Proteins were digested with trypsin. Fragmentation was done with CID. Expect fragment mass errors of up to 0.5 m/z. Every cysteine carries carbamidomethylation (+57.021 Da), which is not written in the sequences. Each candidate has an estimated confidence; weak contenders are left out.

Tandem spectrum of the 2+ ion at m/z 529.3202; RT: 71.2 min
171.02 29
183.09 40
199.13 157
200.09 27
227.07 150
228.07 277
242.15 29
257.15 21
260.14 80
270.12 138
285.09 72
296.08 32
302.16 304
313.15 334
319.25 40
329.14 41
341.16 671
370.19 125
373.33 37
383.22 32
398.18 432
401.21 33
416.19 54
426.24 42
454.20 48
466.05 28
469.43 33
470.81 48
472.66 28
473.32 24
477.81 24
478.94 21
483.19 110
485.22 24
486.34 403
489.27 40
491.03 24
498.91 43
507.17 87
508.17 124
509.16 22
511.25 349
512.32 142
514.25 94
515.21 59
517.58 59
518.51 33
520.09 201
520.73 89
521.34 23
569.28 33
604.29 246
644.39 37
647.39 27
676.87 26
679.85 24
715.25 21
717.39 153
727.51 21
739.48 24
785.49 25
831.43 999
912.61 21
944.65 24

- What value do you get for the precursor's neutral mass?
  By the relation M = (m/z − 1.00728) × 2, M is 1056.626 Da.

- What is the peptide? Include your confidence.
  LINIDAVTAK - 90%

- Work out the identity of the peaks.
  199.13 [a2], 227.07 [b2], 302.16 [y3-NH3], 313.15 [a3], 319.25 [y3], 341.16 [b3], 401.21 [y4-NH3], 416.19 [y8^2+], 426.24 [a4], 454.20 [b4], 489.27 [y5], 520.09 [precursor-H2O^2+], 569.28 [b5], 604.29 [y6], 717.39 [y7], 739.48 [b7], 831.43 [y8], 944.65 [y9]